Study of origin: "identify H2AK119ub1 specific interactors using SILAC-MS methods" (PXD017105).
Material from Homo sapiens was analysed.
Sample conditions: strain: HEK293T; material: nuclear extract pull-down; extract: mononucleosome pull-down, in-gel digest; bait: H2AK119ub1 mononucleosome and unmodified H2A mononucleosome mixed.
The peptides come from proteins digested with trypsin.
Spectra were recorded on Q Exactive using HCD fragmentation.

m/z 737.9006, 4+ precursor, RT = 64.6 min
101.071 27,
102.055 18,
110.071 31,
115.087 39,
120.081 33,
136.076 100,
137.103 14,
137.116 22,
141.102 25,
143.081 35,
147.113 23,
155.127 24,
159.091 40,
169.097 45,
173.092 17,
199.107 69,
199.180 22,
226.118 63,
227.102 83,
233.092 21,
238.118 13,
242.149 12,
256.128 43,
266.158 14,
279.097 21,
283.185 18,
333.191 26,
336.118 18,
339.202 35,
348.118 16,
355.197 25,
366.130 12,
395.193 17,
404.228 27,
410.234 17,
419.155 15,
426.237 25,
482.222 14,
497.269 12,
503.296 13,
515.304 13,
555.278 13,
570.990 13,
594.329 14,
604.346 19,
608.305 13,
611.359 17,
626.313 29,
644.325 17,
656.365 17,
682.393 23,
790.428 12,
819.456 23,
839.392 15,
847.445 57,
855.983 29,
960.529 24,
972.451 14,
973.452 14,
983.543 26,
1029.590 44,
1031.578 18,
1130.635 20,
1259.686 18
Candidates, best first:
- AAESLTAIPEPASPQLLETPIHASQIQK[Label:13C(6)15N(2)] [90%]
PTMs: a heavy SILAC label on K28
Monoisotopic mass: 2947.5746 Da
Matched intensity: 44%
Bonds covered: 12 of 27
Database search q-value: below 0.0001
From protein: Mediator of DNA damage checkpoint protein 1 (MDC1, Q14676)
Species: Homo sapiens
Precursor neutral mass: 2947.573 Da
Residues the ladder does not order: E3-A7, I8-E10, P11-S13, P14-L17, P20-I21, S24-I26
Labelled peaks:
immonium Q: 101.071
immonium E: 102.055
immonium H: 110.071
a2: 115.087
y1-H2O: 137.116
b2: 143.081
y1: 155.127
PAS-H2O internal: 238.118
PAS internal: 256.128
y2-NH3: 266.158
y2: 283.185
y6-NH3(2+): 333.191
PQL internal: 339.202
PEPA internal: 395.193
y7(2+): 410.234
SPQL internal: 426.237
PEPAS internal: 482.222
y9(2+): 515.304
b6-H2O: 555.278
y15(3+): 570.990
y5-NH3: 594.329
y5: 611.359
b7-H2O: 626.313
b7: 644.325
y6: 682.393
y7: 819.456
y15(2+): 855.983
y18(2+): 983.543
y9: 1029.590
y10: 1130.635
y11: 1259.686